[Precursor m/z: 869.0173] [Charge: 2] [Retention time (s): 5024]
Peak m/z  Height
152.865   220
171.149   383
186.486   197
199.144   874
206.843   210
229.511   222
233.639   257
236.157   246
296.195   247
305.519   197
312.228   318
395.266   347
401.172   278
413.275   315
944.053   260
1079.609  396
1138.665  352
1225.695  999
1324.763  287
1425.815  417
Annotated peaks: 1138.67 y11, 1225.70 y12 +S, 1324.76 y13 +V, 1425.82 y14 +T, 199.14 b2 +VV, 312.23 b3 +L, 413.28 b4 +T, 395.27 b4-H2O, 171.15 a2
ID: VVLTVSSGGQHTVLLVK
Estimated confidence: very likely
Modified residues: none
Elemental formula: C78H137N21O23
Precursor mass error: +0.2 ppm
Matched intensity: 61%
Bond coverage: 5 of 16
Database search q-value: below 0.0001
Protein's organism: Mus musculus
Measured neutral mass: 1736.020 Da

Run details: Biological source: Mus musculus. The protease here was trypsin. Instrument: Orbitrap Exploris 480 (fragmentation by HCD).